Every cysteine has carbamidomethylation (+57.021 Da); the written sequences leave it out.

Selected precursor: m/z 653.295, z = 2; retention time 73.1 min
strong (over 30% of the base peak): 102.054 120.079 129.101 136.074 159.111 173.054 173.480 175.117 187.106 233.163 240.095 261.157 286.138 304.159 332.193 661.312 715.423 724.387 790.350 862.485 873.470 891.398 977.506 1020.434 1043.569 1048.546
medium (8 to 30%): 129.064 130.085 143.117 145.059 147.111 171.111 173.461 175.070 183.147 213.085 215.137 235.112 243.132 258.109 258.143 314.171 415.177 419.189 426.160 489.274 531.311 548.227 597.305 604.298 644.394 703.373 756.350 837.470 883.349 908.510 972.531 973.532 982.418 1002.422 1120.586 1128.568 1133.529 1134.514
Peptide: [Carbamyl]-ELETELEDER (confidence 90%)
Mods: carbamylation on the N-terminus; Formula: C52H84N14O25; Theoretical neutral mass: 1304.5732 Da; Bond coverage: 9 of 9; Source protein: Myosin-11-like isoform X1 (ROHU_015601, A0A498NNZ3); Residues: 1476-1485; Organism: Labeo rohita; Precursor neutral mass: 1304.575 Da
Identified fragments: 102.054 imm. E; 145.059 a_1; 173.054 b_1; 175.117 y_1; 258.143 a_2; 286.138 b_2; 304.159 y_2; 415.177 b_3; 419.189 y_3; 548.227 y_4; 661.312 y_5; 790.350 y_6; 891.398 y_7; 1002.422 b_8; 1020.434 y_8; 1133.529 y_9

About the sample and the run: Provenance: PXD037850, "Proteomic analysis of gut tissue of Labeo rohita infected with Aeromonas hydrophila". The specimen is from Labeo rohita. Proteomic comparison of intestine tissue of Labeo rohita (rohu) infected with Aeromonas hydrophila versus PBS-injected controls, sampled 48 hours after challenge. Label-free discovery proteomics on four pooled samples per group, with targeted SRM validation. Conditions of this sample: material: intestine tissue; treatment: vehicle (PBS injection); time: 48 hours post infection. Digestion was done with trypsin. The mass spectrometer used was Orbitrap Fusion, with HCD as the fragmentation method.